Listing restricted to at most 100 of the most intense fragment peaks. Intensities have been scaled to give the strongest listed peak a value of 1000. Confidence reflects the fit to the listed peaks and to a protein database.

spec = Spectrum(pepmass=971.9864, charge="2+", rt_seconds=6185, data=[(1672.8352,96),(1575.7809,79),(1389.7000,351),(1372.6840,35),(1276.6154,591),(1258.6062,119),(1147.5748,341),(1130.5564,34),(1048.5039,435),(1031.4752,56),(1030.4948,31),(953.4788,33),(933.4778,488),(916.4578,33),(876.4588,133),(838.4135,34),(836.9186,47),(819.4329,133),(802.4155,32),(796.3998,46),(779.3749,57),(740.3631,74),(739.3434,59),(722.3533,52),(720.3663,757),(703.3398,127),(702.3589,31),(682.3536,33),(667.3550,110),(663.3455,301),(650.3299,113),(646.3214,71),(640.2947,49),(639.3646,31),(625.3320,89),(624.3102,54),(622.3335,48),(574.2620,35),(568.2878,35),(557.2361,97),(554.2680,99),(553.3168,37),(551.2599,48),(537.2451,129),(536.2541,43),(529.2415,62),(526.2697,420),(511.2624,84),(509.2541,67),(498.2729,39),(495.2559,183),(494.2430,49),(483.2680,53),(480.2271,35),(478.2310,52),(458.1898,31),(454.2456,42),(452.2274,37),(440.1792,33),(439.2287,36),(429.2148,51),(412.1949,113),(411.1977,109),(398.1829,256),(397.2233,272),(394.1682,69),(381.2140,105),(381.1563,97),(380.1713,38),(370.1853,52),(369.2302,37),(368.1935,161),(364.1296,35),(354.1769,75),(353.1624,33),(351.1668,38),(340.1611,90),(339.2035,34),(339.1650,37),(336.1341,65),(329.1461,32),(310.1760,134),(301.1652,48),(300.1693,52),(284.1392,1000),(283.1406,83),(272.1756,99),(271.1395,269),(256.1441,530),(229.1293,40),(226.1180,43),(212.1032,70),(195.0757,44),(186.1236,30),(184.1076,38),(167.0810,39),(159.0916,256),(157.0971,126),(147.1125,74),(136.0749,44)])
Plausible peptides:
- GVNPWIEVDGGVGPANAYK (99%)
Mods: none
Elemental formula: C88H131N23O27
Monoisotopic mass: 1941.9585 Da
Error: -0.1 ppm
Matched intensity: 82%
Backbone bonds with an ion: 16 of 18
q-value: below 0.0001
Neutral mass: 1941.958 Da
Assigned peaks: {"Imm-Y": 136.0749, "y1": 147.1125, "b2": 157.0971, "Imm-W": 159.0916, "internal NP-CO": 184.1076, "internal NP": 212.1032, "internal GPA": 226.1180, "internal PW-CO": 256.1441, "b3": 271.1395, "internal WI-CO": 272.1756, "internal PAN": 283.1406, "internal PW": 284.1392, "internal WI": 300.1693, "y2": 310.1760, "internal VDGG": 329.1461, "internal GPAN": 340.1611, "b4-NH3": 351.1668, "internal PANA": 354.1769, "b4": 368.1935, "y3": 381.2140, "internal PWI": 397.2233, "internal NPW": 398.1829, "internal WIE": 429.2148, "y4-NH3": 478.2310, "y4": 495.2559, "internal NPWI": 511.2624, "internal PWIE": 526.2697, "b5-NH3": 537.2451, "b5": 554.2680, "internal PWIEV": 625.3320, "a6": 639.3646, "y6-NH3": 646.3214, "b6-NH3": 650.3299, "y6": 663.3455, "b6": 667.3550, "y7-NH3": 703.3398, "y7": 720.3663, "internal PWIEVD": 740.3631, "b7-NH3": 779.3749, "b7": 796.3998, "y8-NH3": 802.4155, "y8": 819.4329, "y16++": 836.9186, "y9": 876.4588, "y10-NH3": 916.4578, "y10": 933.4778, "y11-H2O": 1030.4948, "y11-NH3": 1031.4752, "y11": 1048.5039, "y12-NH3": 1130.5564, "y12": 1147.5748, "y13-H2O": 1258.6062, "y13": 1276.6154, "y14-NH3": 1372.6840, "y14": 1389.7000, "y15": 1575.7809, "y16": 1672.8352}

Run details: Species sampled: Glycine max. The sample: material: leaf; setting: growth chamber, vermiculite; time: 28 days after planting. Protein digestion was performed with trypsin. MS/MS acquired on Q Exactive HF.